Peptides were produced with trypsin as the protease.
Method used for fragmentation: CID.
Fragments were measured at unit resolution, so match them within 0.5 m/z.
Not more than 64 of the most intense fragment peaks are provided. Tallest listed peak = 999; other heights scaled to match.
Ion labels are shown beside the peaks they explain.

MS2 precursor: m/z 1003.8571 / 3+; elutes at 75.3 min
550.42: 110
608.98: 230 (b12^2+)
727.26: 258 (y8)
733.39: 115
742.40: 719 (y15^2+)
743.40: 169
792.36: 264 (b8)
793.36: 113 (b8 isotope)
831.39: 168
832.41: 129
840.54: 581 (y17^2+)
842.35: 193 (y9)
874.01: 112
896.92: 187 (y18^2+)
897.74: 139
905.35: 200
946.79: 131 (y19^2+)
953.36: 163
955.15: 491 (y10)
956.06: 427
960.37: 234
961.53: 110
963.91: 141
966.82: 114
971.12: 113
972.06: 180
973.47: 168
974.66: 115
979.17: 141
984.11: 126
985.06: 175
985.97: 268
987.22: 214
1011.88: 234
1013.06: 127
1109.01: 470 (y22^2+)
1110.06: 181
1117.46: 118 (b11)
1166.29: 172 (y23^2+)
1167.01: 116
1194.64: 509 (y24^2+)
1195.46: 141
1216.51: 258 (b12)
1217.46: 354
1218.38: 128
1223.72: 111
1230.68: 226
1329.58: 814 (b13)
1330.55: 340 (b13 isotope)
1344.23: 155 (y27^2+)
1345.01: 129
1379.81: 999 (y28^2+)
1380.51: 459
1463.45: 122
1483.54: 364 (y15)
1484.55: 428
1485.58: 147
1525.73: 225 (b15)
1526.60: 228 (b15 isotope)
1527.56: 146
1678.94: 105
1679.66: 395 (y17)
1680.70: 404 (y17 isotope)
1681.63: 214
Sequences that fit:
- HIADLAGNPDLVLPVPAFNVIN(+0.98)GGSHAGNK picked at isotope +1 - strong, 90%
Bond coverage: 12 of 29 | Observed mass: 3008.549 Da (M+1 peak) | Order not fixed by the main ion series: H1-I2, D4-A6, P9-L11, P14-V15, P16-V20, G23-K30